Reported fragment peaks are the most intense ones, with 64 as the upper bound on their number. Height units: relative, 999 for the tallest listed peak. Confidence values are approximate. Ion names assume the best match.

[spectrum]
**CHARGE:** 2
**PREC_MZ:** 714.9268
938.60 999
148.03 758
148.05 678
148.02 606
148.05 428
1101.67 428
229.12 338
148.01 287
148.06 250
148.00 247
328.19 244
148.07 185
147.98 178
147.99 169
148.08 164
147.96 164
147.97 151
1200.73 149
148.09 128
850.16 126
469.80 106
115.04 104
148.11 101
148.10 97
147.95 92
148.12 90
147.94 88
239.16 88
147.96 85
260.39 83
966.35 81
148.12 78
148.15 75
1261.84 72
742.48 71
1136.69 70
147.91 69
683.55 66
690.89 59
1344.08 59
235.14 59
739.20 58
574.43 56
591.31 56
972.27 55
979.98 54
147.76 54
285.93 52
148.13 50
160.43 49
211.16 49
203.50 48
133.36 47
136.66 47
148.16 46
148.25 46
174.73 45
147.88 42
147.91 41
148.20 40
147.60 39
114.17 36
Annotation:
- 742.48: y6
- 938.60: y8
- 469.80: y8++
- 1101.67: y9
- 1200.73: y10
- 229.12: b2
- 328.19: b3
Top hit: VEVYPVELLLVR (high, 90%)
Modified residues: none | Calculated mass: 1427.8388 Da | Precursor error: +0.2 ppm | Explained intensity: 25% | Backbone bonds with an ion: 4 of 11 | Protein match: Ubiquitin carboxyl-terminal hydrolase 11 (USP11, P51784) | Residues: 192-203 | Organism: Homo sapiens | Residues the ladder does not order: V1-E2, P5-V6, E7-R12

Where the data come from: The sample analysed here came from Homo sapiens. Proteins were subjected to digestion with trypsin. Data acquired on Orbitrap Fusion Lumos. Fragment peaks have been charge-reduced to 1+ wherever their charge could be determined.